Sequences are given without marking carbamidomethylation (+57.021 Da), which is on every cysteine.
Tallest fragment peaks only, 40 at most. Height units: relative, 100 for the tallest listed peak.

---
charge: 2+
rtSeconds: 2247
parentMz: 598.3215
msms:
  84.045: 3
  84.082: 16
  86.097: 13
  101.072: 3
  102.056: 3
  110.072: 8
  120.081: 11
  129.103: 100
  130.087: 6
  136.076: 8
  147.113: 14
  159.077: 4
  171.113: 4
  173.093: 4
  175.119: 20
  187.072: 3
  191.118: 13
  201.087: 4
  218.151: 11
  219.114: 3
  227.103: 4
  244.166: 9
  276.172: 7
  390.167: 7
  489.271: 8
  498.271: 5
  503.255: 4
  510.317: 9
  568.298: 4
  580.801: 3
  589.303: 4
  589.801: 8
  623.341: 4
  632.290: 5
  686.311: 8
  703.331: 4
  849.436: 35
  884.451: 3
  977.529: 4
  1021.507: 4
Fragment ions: [(147.113, "y1"), (218.151, "y2"), (623.341, "y5"), (977.529, "y8"), (489.271, "y8^2"), (219.114, "b2"), (129.103, "y1-18"), (130.087, "y1-17"), (191.118, "a2"), (390.167, "internal PEY"), (503.255, "internal PEYL"), (632.290, "internal PEYLE"), (703.331, "internal PEYLEA"), (84.045, "immonium E-18"), (84.082, "immonium K-17"), (86.097, "immonium L/I"), (102.056, "immonium E"), (120.081, "immonium F"), (136.076, "immonium Y")]
Candidate: AFKPEYLEAK (confidence 0.99)
Mods: none
Calculated mass: 1194.6285 Da
Error: -0.0 ppm
Intensity explained: 61%
Bonds covered: 4 of 9
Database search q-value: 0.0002
Source protein: Heat shock protein 40 like protein/ DnaJ domain containing protein (Esi_0036_0152, D8LLG4)
Order not shown by the fragments: A1-F2, K3-E5, Y6-E8

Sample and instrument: Sample from Ectocarpus siliculosus. Peptides were generated by digestion with trypsin. The measurements used Q Exactive HF-X as the mass spectrometer and HCD for fragmentation.